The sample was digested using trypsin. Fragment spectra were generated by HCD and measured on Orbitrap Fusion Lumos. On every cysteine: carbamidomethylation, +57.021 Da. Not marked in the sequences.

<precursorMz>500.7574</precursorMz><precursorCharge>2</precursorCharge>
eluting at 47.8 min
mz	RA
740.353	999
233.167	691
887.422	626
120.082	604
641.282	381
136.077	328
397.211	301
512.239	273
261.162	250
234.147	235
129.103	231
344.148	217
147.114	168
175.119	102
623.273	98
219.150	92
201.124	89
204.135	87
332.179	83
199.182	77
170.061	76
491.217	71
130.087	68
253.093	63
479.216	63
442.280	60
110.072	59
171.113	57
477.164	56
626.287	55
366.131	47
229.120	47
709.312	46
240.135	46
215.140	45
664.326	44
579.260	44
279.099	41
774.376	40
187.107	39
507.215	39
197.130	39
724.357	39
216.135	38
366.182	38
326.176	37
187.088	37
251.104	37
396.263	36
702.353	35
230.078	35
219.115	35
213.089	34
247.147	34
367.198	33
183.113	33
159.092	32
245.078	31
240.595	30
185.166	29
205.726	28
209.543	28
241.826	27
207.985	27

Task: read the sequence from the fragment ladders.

The precursor has m/z 500.7574 and charge 2+, which gives a neutral mass of 999.500 Da.

y series (read from the C-terminus; start 19.018, water plus a proton):
y1 147.114: +128.096 = K
y2 234.147: +87.033 = S
y3 397.211: +163.064 = Y
y4 512.239: +115.028 = D
y5 641.282: +129.043 = E
y6 740.353: +99.071 = V
y7 887.422: +147.069 = F
Step from the final y ion to the whole peptide (MH+): 113.09 = L/I

The matching sequence is IFVEDYSK, which has a calculated mass of 999.491 Da. The masses do not tell L from I, so that choice is not read from the ladders.

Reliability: 99%
What each peak is:
F immonium	120.082
y1-H2O	129.103
y1-NH3	130.087
Y immonium	136.077
y1	147.114
internal VE-CO	201.124
y2-H2O	216.135
internal FV-CO	219.150
internal VE	229.120
a2	233.167
y2	234.147
internal ED	245.078
internal FV	247.147
internal YS	251.104
b2	261.162
internal DY	279.099
internal VED	344.148
internal DYS	366.131
y3	397.211
internal FVED	491.217
internal VEDY	507.215
y4	512.239
y5-H2O	623.273
y5	641.282
y6	740.353
y7	887.422